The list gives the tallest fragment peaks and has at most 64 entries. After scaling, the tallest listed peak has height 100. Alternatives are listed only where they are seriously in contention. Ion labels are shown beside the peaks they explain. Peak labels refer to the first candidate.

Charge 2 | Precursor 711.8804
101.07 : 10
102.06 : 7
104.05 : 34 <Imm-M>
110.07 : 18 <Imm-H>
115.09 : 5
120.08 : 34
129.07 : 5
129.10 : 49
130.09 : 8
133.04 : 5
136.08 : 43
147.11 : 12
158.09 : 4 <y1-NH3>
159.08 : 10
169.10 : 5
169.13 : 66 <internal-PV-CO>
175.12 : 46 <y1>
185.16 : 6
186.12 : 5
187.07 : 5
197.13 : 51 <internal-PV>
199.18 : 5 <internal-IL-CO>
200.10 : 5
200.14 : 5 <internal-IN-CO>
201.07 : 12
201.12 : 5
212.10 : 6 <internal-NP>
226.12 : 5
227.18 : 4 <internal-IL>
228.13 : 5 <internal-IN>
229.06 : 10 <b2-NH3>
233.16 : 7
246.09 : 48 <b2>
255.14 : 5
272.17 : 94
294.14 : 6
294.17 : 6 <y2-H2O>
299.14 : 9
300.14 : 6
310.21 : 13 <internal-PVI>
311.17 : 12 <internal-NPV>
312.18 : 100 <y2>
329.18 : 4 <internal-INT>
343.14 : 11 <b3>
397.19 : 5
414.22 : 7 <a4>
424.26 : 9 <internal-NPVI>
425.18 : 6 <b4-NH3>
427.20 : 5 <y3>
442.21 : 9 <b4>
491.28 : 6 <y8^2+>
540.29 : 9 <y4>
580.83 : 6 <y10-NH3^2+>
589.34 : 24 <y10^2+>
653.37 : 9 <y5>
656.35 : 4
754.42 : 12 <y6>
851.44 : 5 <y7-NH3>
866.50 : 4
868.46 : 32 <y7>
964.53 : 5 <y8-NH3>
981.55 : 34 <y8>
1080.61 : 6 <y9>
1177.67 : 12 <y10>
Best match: MNPVINTILDHR - 99%
PTMs: none | Calculated monoisotopic mass: 1421.7449 Da | Mass error: +0.9 ppm | Bond coverage: 10 of 11 | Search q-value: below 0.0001

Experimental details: Organism(s): Aliivibrio salmonicida LFI1238. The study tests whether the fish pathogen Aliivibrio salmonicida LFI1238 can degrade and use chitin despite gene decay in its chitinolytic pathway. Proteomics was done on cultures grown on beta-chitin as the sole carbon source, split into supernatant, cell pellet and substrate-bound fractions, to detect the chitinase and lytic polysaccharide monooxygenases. The sample: strain: LFI1238; medium: minimal medium with 1% beta-chitin as sole carbon source; time: mid-exponential phase. The proteins underwent trypsin digestion. Instrument: Q Exactive; fragmentation: HCD.